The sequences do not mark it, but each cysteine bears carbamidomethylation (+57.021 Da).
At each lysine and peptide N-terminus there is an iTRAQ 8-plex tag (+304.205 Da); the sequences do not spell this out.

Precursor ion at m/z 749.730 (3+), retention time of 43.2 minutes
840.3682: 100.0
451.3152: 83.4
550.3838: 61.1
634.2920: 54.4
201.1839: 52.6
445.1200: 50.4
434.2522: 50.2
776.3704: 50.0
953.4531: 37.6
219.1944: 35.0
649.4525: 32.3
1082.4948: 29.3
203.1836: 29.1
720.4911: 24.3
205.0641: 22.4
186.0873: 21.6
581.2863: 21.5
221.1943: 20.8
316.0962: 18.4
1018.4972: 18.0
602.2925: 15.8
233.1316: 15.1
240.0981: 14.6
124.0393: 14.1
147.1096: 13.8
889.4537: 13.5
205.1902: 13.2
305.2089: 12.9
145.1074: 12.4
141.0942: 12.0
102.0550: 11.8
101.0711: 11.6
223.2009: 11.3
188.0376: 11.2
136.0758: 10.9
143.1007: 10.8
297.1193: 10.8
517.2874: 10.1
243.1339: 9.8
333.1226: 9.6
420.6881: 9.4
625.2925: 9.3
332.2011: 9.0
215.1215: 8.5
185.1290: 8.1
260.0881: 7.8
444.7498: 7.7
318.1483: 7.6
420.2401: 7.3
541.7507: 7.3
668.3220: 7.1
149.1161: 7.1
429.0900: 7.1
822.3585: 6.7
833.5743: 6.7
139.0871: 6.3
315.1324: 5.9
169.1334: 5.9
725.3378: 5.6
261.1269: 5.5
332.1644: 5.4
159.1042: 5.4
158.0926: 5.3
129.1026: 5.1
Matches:
* EM(ox)SGDLEQGM(ox)LAVVK 99%
Mods: oxidation on M2 and oxidation on M10
Elemental formula: C81[13C]14H163N23[15N]2O32S2
Intensity explained: 52%
Cleavages seen: 12 of 14
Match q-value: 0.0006
Observed mass: 2246.168 Da
Residues whose order the peaks leave open: Q8-M10
What each peak is: 840.3682 is b5, 451.3152 is y1, 550.3838 is y2, 434.2522 is b1, 776.3704 is b5-CH4SO, 953.4531 is b6, 649.4525 is y3, 1082.4948 is b7, 720.4911 is y4, 581.2863 is b2, 1018.4972 is b7-CH4SO, 889.4537 is b6-CH4SO, 305.2089 is intact tag, 102.0550 is imm E, 101.0711 is imm Q, 297.1193 is int. EQG-H2O, 517.2874 is b2-CH4SO, 333.1226 is int. QGM(ox), 260.0881 is int. SGD, 318.1483 is int. GM(ox)L, 668.3220 is b3, 822.3585 is b5-H2O, 833.5743 is y5, 315.1324 is int. EQG, 725.3378 is b4, 332.1644 is int. M(ox)LA

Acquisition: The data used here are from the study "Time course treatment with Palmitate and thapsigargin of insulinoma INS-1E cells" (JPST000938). The sample was taken from Rattus rattus. Sample conditions: material: INS-1E insulinoma cells; strain: INS-1E. Digestion of the proteins employed trypsin. Fragment spectra were generated by HCD and measured on LTQ Orbitrap Velos.